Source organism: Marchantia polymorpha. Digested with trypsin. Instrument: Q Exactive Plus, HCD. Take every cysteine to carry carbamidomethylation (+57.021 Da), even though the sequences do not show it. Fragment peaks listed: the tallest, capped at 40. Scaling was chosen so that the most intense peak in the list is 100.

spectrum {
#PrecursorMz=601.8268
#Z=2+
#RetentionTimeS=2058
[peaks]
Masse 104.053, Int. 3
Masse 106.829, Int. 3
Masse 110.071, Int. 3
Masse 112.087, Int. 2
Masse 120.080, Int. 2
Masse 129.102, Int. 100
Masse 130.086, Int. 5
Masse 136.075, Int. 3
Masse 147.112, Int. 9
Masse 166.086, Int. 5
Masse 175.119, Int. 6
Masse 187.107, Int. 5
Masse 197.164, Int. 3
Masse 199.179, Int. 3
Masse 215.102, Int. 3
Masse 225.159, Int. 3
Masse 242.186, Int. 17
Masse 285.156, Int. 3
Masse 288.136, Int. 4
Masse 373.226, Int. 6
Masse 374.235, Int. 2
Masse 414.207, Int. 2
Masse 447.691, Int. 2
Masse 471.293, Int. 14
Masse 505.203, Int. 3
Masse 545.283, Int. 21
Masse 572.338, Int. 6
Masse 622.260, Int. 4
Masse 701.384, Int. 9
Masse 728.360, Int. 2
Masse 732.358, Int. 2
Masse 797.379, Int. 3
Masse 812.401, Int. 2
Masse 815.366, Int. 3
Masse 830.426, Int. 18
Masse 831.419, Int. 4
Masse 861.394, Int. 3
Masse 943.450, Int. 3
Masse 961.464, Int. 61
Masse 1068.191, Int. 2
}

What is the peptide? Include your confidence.
LKMEETPAGVK - very high, 99%

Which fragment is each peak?
104.053 (imm(M)); 129.102 (y1-H2O); 130.086 (y1-NH3); 147.112 (y1); 225.159 (b2-NH3); 242.186 (b2); 373.226 (b3); 374.235 (y4); 471.293 (y5); 545.283 (y10(2+)); 572.338 (y6); 701.384 (y7); 732.358 (b6); 830.426 (y8); 943.450 (y9-H2O); 961.464 (y9)

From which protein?
DRBM domain-containing protein (AXG93_3756s1210, A0A176VI63), residues 254 to 264.

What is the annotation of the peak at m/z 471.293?
The m/z 471.293 peak is y5, meaning the last 5 residues (PAGVK), charge 1+.

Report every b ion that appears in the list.
b2, b3 and b6.